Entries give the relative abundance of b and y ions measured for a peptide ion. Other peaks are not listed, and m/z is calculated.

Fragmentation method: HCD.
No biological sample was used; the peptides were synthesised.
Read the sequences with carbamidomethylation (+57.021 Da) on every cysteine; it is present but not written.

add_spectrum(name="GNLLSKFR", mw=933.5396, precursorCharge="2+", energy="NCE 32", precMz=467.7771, ms2=[(172.07,62,"b2"),(175.12,10,"y1"),(269.16,2,"y4²⁺"),(285.16,35,"b3"),(322.19,11,"y2"),(325.70,8,"y5²⁺"),(382.24,15,"y6²⁺"),(398.24,1,"b4"),(439.27,5,"y7²⁺"),(450.28,12,"y3"),(485.27,1,"b5"),(537.31,100,"y4"),(650.40,75,"y5"),(760.44,1,"b7"),(763.48,21,"y6"),(877.53,1,"y7")])

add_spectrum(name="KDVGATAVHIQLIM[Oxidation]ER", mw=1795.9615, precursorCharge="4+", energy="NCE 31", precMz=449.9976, ms2=[(175.12,86,"y1"),(244.13,21,"b2"),(304.16,18,"y2"),(343.20,13,"b3"),(400.22,35,"b4"),(440.24,32,"b9²⁺"),(451.20,100,"y3"),(471.26,33,"b5"),(496.78,30,"b10²⁺"),(528.29,24,"y8²⁺"),(560.81,51,"b11²⁺"),(564.28,25,"y4"),(572.30,5,"b6"),(577.82,23,"y9²⁺"),(613.34,21,"y10²⁺"),(617.35,15,"b12²⁺"),(663.86,4,"y11²⁺"),(677.37,16,"y5"),(805.42,22,"y6"),(879.47,4,"b9"),(918.51,19,"y7"),(1154.64,4,"y9")])

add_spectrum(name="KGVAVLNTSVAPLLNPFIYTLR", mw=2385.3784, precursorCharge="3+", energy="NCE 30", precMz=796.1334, ms2=[(175.12,10,"y1"),(356.23,4,"b4"),(389.25,6,"y3"),(455.26,26,"y7²⁺"),(485.29,6,"b10²⁺"),(512.28,7,"y8²⁺"),(520.81,14,"b11²⁺"),(552.31,21,"y4"),(568.38,7,"b6"),(569.33,25,"b12²⁺"),(625.88,6,"b13²⁺"),(665.40,16,"y5"),(673.90,26,"y11²⁺"),(682.42,8,"b14²⁺"),(783.47,8,"b8"),(812.47,14,"y6"),(870.50,19,"b9"),(909.52,100,"y7"),(969.57,19,"b10"),(1023.56,60,"y8"),(1040.61,56,"b11"),(1136.65,23,"y9"),(1137.66,18,"b12"),(1250.75,16,"b13"),(1346.78,28,"y11"),(1363.83,5,"b14")])

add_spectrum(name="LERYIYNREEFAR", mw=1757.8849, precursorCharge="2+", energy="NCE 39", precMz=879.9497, ms2=[(175.12,100,"y1"),(243.13,51,"b2"),(246.16,18,"y2"),(393.22,51,"y3"),(399.24,60,"b3"),(404.21,3,"y6²⁺"),(461.23,2,"y7²⁺"),(522.27,40,"y4"),(542.76,3,"y8²⁺"),(554.80,9,"b8²⁺"),(562.30,14,"b4"),(599.30,4,"y9²⁺"),(619.32,7,"b9²⁺"),(651.31,29,"y5"),(675.38,20,"b5"),(680.84,28,"y10²⁺"),(683.84,25,"b10²⁺"),(757.38,8,"b11²⁺"),(758.89,17,"y11²⁺"),(792.89,17,"b12²⁺"),(807.41,8,"y6"),(823.41,3,"y12²⁺"),(838.45,18,"b6"),(952.49,29,"b7"),(1108.59,7,"b8"),(1197.60,3,"y9"),(1360.66,5,"y10"),(1584.78,4,"b12")])

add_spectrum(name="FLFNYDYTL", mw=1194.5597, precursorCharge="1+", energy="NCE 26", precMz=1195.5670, ms2=[(261.16,63,"b2"),(396.21,10,"y3"),(408.23,33,"b3"),(522.27,52,"b4"),(674.30,16,"y5"),(685.33,86,"b5"),(788.35,19,"y6"),(800.36,100,"b6"),(935.41,35,"y7"),(963.42,72,"b7"),(1064.47,42,"b8")])

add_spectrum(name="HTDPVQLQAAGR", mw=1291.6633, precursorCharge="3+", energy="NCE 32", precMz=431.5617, ms2=[(175.12,71,"y1"),(232.14,17,"y2"),(239.11,25,"b2"),(251.64,10,"y5²⁺"),(275.63,16,"b5²⁺"),(303.18,39,"y3"),(354.14,81,"b3"),(374.21,99,"y4"),(451.19,82,"b4"),(502.27,100,"y5"),(550.26,89,"b5"),(615.36,96,"y6"),(678.32,60,"b6"),(743.42,28,"y7"),(791.40,14,"b7")])

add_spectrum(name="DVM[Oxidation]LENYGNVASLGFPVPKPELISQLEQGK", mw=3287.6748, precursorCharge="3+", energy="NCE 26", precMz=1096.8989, ms2=[(332.19,12,"y3"),(362.14,100,"b3"),(475.22,26,"b4"),(604.26,33,"b5"),(733.91,38,"y13²⁺"),(831.97,33,"y15²⁺"),(881.37,30,"b7"),(934.02,29,"y17²⁺"),(1034.08,30,"y19²⁺"),(1069.60,52,"y20²⁺"),(1204.66,82,"y23²⁺"),(1241.67,13,"y11"),(1286.19,27,"y24²⁺"),(1343.22,71,"y25²⁺"),(1407.74,38,"y26²⁺")])

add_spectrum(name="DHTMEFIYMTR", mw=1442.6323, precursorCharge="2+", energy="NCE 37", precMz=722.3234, ms2=[(175.12,19,"y1"),(253.09,100,"b2"),(276.17,3,"y2"),(354.14,18,"b3"),(407.21,3,"y3"),(485.18,2,"b4"),(570.27,10,"y4"),(614.22,4,"b5"),(683.35,8,"y5"),(761.29,4,"b6"),(830.42,22,"y6"),(959.47,18,"y7"),(1090.51,32,"y8"),(1191.55,36,"y9")])

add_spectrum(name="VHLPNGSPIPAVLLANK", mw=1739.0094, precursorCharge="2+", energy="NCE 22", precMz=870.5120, ms2=[(147.11,1,"y1"),(237.13,29,"b2"),(261.16,3,"y2"),(332.19,4,"y3"),(350.22,100,"b3"),(445.28,3,"y4"),(558.36,3,"y5"),(561.31,2,"b5"),(591.84,2,"b12²⁺"),(618.34,2,"b6"),(648.38,3,"b13²⁺"),(695.91,8,"y14²⁺"),(704.92,2,"b14²⁺"),(705.37,8,"b7"),(740.44,2,"b15²⁺"),(752.45,43,"y15²⁺"),(797.46,1,"b16²⁺"),(820.98,6,"y16²⁺"),(825.52,9,"y8"),(915.50,7,"b9"),(1035.66,13,"y10"),(1083.59,1,"b11"),(1122.69,2,"y11"),(1179.71,3,"y12"),(1182.66,3,"b12"),(1293.75,1,"y13"),(1295.75,3,"b13"),(1390.81,84,"y14"),(1408.83,3,"b14"),(1479.87,3,"b15"),(1503.89,10,"y15")])

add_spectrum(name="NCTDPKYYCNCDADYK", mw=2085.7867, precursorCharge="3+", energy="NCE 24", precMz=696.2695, ms2=[(147.11,3,"y1"),(275.08,51,"b2"),(310.18,24,"y2"),(376.13,4,"b3"),(386.15,2,"y6²⁺"),(425.20,2,"y3"),(440.19,1,"b7²⁺"),(443.17,2,"y7²⁺"),(491.16,14,"b4"),(496.24,5,"y4"),(521.72,2,"b8²⁺"),(523.19,5,"y8²⁺"),(601.73,2,"b9²⁺"),(604.72,4,"y9²⁺"),(611.27,7,"y5"),(658.76,2,"b10²⁺"),(686.25,2,"y10²⁺"),(716.30,1,"b6"),(738.77,2,"b11²⁺"),(750.30,2,"y11²⁺"),(771.30,8,"y6"),(796.28,2,"b12²⁺"),(798.83,100,"y12²⁺"),(831.80,1,"b13²⁺"),(856.34,25,"y13²⁺"),(879.37,2,"b7"),(885.34,13,"y7"),(889.32,8,"b14²⁺"),(906.86,94,"y14²⁺"),(986.88,5,"y15²⁺"),(1042.43,2,"b8"),(1045.37,6,"y8"),(1202.46,1,"b9"),(1208.43,3,"y9"),(1371.50,2,"y10")])

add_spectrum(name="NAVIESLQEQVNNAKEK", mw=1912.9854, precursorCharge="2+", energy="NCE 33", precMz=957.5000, ms2=[(147.11,7,"y1"),(186.09,57,"b2"),(276.16,6,"y2"),(285.16,100,"b3"),(398.24,10,"b4"),(404.25,11,"y3"),(475.29,10,"y4"),(589.33,9,"y5"),(694.36,5,"y12²⁺"),(703.37,27,"y6"),(802.44,19,"y7"),(815.43,9,"y14²⁺"),(930.50,17,"y8"),(1059.54,25,"y9"),(1187.60,19,"y10"),(1300.69,19,"y11"),(1387.72,31,"y12"),(1516.76,33,"y13"),(1629.84,26,"y14")])

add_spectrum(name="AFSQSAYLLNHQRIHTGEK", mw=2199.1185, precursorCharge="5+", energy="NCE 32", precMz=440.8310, ms2=[(147.11,23,"y1"),(219.11,27,"b2"),(276.16,3,"y2"),(306.14,11,"b3"),(333.18,15,"y3"),(369.20,3,"y9³⁺"),(407.21,8,"y10³⁺"),(420.74,2,"y7²⁺"),(434.22,23,"y4"),(444.91,24,"y11³⁺"),(482.60,36,"y12³⁺"),(484.77,13,"y8²⁺"),(521.24,11,"b5"),(536.96,18,"y13³⁺"),(553.30,37,"y9²⁺"),(571.28,11,"y5"),(589.64,3,"b15³⁺"),(589.65,3,"y15³⁺"),(610.32,54,"y10²⁺"),(666.86,100,"y11²⁺"),(684.37,4,"y6"),(723.40,62,"y12²⁺"),(804.93,16,"y13²⁺"),(840.45,12,"y14²⁺"),(840.47,12,"y7"),(968.53,3,"y8")])

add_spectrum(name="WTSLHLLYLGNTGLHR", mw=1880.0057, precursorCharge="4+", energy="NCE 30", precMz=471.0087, ms2=[(156.59,11,"y2²⁺"),(175.12,34,"y1"),(213.13,5,"y3²⁺"),(241.65,11,"y4²⁺"),(288.13,5,"b2"),(292.17,23,"y5²⁺"),(312.18,43,"y2"),(349.19,10,"y6²⁺"),(369.70,3,"b6²⁺"),(377.70,19,"y7²⁺"),(425.26,33,"y3"),(434.24,22,"y8²⁺"),(465.26,6,"y12³⁺"),(482.28,100,"y4"),(507.77,8,"b8²⁺"),(515.78,18,"y9²⁺"),(565.65,7,"y15³⁺"),(572.32,10,"y10²⁺"),(583.33,48,"y5"),(592.83,2,"b10²⁺"),(625.31,6,"b5"),(628.86,2,"y11²⁺"),(649.85,8,"b11²⁺"),(697.37,26,"y6"),(697.39,26,"y12²⁺"),(754.40,82,"y7"),(851.48,9,"b7"),(867.48,26,"y8"),(1014.54,6,"b8"),(1030.54,6,"y9")])